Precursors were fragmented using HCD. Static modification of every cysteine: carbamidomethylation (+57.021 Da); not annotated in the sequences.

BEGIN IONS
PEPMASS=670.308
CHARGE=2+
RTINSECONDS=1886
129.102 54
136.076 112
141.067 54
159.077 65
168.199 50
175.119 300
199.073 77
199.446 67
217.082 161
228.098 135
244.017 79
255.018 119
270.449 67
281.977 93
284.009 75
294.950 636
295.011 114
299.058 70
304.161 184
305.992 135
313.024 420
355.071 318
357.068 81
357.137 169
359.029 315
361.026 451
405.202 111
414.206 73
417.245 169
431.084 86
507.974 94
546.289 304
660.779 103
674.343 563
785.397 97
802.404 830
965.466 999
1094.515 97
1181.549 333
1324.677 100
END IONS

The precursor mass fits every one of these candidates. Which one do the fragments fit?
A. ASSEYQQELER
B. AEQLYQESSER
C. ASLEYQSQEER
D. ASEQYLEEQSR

A, which is ASSEYQQELER.

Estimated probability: 99%
Ions assigned: y(1) at 175.119, y(2) at 304.161, y(3) at 417.245, y(4) at 546.289, y(5) at 674.343, y(6) at 802.404, y(7) at 965.466, y(8) at 1094.515, y(9) at 1181.549, b(2) at 159.077, b(2)-18 at 141.067, b(3)-18 at 228.098, b(4)-18 at 357.137, SE-18 internal at 199.073, SE internal at 217.082, immonium Y at 136.076